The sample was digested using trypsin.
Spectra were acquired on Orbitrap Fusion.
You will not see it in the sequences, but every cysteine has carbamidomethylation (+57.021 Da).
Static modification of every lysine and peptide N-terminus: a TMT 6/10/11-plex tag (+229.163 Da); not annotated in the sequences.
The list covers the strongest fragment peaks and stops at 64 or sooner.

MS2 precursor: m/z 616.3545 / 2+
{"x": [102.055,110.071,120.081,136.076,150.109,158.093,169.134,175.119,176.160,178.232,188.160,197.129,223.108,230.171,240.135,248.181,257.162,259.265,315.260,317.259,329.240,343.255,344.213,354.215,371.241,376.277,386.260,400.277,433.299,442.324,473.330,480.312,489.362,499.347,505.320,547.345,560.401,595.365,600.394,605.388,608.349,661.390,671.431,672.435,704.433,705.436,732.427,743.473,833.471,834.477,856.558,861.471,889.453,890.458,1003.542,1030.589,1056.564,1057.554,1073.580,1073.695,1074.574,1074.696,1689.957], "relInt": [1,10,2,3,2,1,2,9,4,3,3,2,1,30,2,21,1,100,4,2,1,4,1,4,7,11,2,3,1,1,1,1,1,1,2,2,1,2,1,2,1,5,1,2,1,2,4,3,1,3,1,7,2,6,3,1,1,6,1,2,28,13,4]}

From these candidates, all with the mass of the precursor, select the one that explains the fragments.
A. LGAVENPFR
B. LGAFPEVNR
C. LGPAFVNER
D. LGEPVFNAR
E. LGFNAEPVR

Answer: E
For the b and y ions, the match counts are 4 for A, 4 for B, 4 for C, 4 for D and 9 for E.

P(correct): 99%
Fragment assignments:
102.055: imm(E)
120.081: imm(F)
158.093: y1-NH3
175.119: y1
230.171: cleaved tag
257.162: y2-NH3
315.260: a1
343.255: b1
354.215: y3-NH3
371.241: y3
400.277: b2
547.345: b3
661.390: b4
704.433: a5
732.427: b5
833.471: a6
861.471: b6
889.453: y8